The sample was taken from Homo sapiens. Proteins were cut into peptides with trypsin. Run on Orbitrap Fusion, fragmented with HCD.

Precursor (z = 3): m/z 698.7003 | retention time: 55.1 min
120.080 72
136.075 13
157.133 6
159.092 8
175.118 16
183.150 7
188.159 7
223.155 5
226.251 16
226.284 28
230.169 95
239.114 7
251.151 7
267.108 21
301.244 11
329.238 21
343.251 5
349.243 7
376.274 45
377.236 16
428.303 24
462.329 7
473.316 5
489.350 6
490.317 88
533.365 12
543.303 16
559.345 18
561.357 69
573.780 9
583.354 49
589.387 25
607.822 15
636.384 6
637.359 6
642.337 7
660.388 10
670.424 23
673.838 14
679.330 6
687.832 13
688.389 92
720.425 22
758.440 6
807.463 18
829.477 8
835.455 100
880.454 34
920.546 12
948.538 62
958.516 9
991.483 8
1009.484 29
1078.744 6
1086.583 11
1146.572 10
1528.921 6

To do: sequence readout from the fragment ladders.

Charge 3+ and m/z 698.7003 put the neutral mass of the precursor at 2093.079 Da.

y ladder, read from the C-terminal end, beginning with water plus a proton (19.018):
y1 376.274: +357.256 = K(+229.16)
y2 490.317: +114.043 = N
y3 589.387: +99.070 = V
y4 720.425: +131.038 = M
y5 880.454: +160.029 = C(+57.02)
Subtracting the last y ion from MH+: 1213.63 = a stretch that the mass alone does not identify

b-ion ladder, read starting at the N-terminus, from a single proton (1.007):
b1 329.238: +328.231 = V with the terminal +229.16
b2 428.303: +99.065 = V
b3 559.345: +131.042 = M
b4 688.389: +129.044 = E
b5 835.455: +147.066 = F
b6 948.538: +113.083 = L/I

Given the precursor mass, the b ion at 948.538 and the y ion at 880.454 break bonds that are 266.10 apart: a gap (could be E + H, in either order)

Result: [TMT6plex]-VVMEFL(266.10 Da)C[Carbamidomethyl]MVNK[TMT6plex], incomplete where a mass is shown. L stands for leucine or isoleucine, which have the same mass.

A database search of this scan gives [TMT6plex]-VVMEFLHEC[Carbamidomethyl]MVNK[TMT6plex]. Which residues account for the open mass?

266.10: HE, 266.102 by calculation
The whole peptide comes to 2093.088 Da, against 2093.079 measured.

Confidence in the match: secure
Peak assignments: 376.27 y1; 490.32 y2; 589.39 y3; 720.43 y4; 880.45 y5; 573.78 y7^2; 329.24 b1; 428.30 b2; 559.35 b3; 688.39 b4; 835.46 b5; 948.54 b6; 543.30 b7^2; 607.82 b8^2; 687.83 b9^2; 991.48 y6-H2O; 301.24 a1; 660.39 a4; 807.46 a5; 920.55 a6; 223.16 internal LH-CO; 239.11 internal HE-CO; 251.15 internal LH; 267.11 internal HE; 120.08 imm. F; 230.17 intact tag